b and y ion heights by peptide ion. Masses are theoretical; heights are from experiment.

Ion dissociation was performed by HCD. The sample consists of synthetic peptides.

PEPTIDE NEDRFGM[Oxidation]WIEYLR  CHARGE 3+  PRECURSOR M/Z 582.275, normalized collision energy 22
175.1190 4 y1
244.0928 13 b2
288.2030 2 y2
347.2001 6 y5 2+
433.6767 13 b7 2+
440.2398 10 y6 2+
451.2664 15 y3
513.7575 1 y7 2+
515.2208 2 b4
526.7164 32 b8 2+
580.3090 100 y4
583.2584 16 b9 2+
647.7797 6 b10 2+
693.3930 26 y5
693.8530 5 y10 2+
719.3107 1 b6
751.3665 65 y11 2+
815.8878 16 y12 2+
866.3461 17 b7
879.4723 16 y6
1052.4254 15 b8

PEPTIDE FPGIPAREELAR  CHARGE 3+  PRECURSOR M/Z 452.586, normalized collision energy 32
175.1190 6 y1
245.1284 3 b2
246.1561 1 y2
302.1499 4 b3
359.2401 3 y3
370.2161 1 b7 2+
415.2340 1 b4
422.7354 1 y7 2+
471.2618 75 y8 2+
488.2827 2 y4
527.8038 10 y9 2+
556.3146 100 y10 2+
604.8409 53 y11 2+
617.3253 2 y5
941.5163 1 y8

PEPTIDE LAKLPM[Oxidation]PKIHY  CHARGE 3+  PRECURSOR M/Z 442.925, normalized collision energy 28
182.0812 74 y1
185.1284 34 b2
262.1837 4 b5 2+
313.2234 24 b3
319.1401 23 y2
329.1896 8 y5 2+
335.7014 6 b6 2+
402.7073 4 y6 2+
426.3075 25 b4
432.2242 6 y3
451.2336 100 y7 2+
507.7757 57 y8 2+
523.3602 3 b5
560.3191 4 y4
571.8232 89 y9 2+
573.3468 19 b10 2+
607.3417 98 y10 2+
657.3719 51 y5
804.4073 3 y6
895.5434 3 b8
901.4600 66 y7
1014.5441 10 y8

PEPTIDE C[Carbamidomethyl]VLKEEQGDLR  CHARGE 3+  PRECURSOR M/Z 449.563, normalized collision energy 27
175.1190 8 y1
260.1064 20 b2
288.2030 91 y2
294.6586 2 y5 2+
373.1904 6 b3
380.1889 3 b6 2+
403.2299 7 y3
444.2182 13 b7 2+
460.2514 41 y4
487.7487 34 y8 2+
501.2854 2 b4
530.2424 2 b9 2+
544.2908 100 y9 2+
588.3100 19 y5
593.8250 17 y10 2+
630.3279 4 b5
717.3526 12 y6
759.3705 7 b6
846.3952 35 y7
974.4902 3 y8

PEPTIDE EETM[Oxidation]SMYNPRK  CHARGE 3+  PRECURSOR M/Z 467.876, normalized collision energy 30
147.1128 15 y1
200.6370 13 y3 2+
257.6584 8 y4 2+
259.0925 11 b2
303.2139 3 y2
339.1901 24 y5 2+
400.2667 98 y3
404.7104 26 y6 2+
448.2263 100 y7 2+
514.3096 70 y4
521.7441 60 y8 2+
572.2679 52 y9 2+
594.2076 2 b5
636.7892 3 y10 2+
677.3729 94 y5
808.4134 24 y6
895.4454 60 y7

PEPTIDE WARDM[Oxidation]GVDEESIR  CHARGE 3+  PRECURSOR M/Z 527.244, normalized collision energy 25
175.1190 5 y1
258.1237 3 b2
288.2030 2 y2
317.1638 1 y5 2+
338.6472 3 b5 2+
367.1580 7 b6 2+
374.6772 7 y6 2+
375.2350 19 y3
414.2248 1 b3
416.6922 15 b7 2+
424.2114 1 y7 2+
474.2056 19 b8 2+
504.2776 28 y4
526.2399 2 y9 2+
529.2518 3 b4
538.7269 5 b9 2+
603.2482 3 b10 2+
633.3203 26 y5
646.7642 1 b11 2+
661.8039 13 y11 2+
676.2872 4 b5
697.3224 41 y12 2+
703.3063 1 b12 2+
733.3086 15 b6
748.3472 100 y6
832.3770 11 b7
847.4156 3 y7
904.4371 4 y8
947.4040 4 b8
1076.4465 1 b9

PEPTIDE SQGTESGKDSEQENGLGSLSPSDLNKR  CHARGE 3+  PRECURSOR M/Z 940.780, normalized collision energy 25
175.1190 10 y1
216.0979 23 b2
273.1194 5 b3
374.1670 6 b4
415.2299 25 y7 2+
458.7460 14 y8 2+
530.3409 15 y4
558.8040 9 y10 2+
587.3148 16 y11 2+
643.8568 8 y12 2+
672.3675 12 y13 2+
682.2841 6 b13 2+
729.3890 8 y14 2+
767.8162 28 b15 2+
824.3583 12 b16 2+
829.4526 100 y7
857.9396 8 y16 2+
890.3850 8 b9
896.3850 10 b18 2+
916.4847 55 y8
996.4431 12 b20 2+
1029.5687 24 y9
1116.0486 16 y21 2+
1159.5646 22 y22 2+
1173.6222 52 y11
1303.1205 33 y25 2+
1363.5608 8 b13